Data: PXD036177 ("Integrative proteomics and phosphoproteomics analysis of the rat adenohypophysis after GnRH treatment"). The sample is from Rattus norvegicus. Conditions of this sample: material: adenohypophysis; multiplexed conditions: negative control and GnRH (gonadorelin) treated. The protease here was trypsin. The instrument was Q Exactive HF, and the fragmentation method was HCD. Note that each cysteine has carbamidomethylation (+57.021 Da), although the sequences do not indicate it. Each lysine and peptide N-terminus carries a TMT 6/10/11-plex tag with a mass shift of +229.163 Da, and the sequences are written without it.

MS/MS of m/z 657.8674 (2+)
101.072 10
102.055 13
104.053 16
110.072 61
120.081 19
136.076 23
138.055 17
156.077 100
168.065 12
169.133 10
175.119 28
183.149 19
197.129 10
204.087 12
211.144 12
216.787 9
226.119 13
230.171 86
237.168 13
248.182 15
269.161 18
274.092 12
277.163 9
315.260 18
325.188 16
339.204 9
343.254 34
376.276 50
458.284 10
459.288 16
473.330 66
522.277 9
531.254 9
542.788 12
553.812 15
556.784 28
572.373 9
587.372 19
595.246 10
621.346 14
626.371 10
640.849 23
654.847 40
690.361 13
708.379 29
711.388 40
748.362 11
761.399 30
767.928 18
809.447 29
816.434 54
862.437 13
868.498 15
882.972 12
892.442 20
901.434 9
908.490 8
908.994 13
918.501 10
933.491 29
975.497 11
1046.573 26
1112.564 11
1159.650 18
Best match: YEVSPGALLH
Certainty: near certain
Modifications: only the fixed ones
Theoretical neutral mass: 1313.7182 Da
Mass error: +1.5 ppm
Share of listed intensity explained: 34%
Backbone bonds with an ion: 6 of 9
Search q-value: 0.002
Protein match: Receptor-type tyrosine-protein phosphatase N2 (Ptprn2, Q63475)
Protein positions: 71-80
Measured neutral mass: 1313.720 Da
Cleavage: one end was not made by the enzyme
Assigned peaks:
  156.08 y_1
  230.17 cleaved tag
  110.07 imm. H
  708.38 b_4
  933.49 b_7
  1046.57 b_8
  136.08 imm. Y
  269.16 y_2
  1159.65 b_9
  621.35 b_3
  226.12 int(PGA)
  690.36 b_4-H2O
  102.06 imm. E
  522.28 b_2
  339.20 int(PGAL)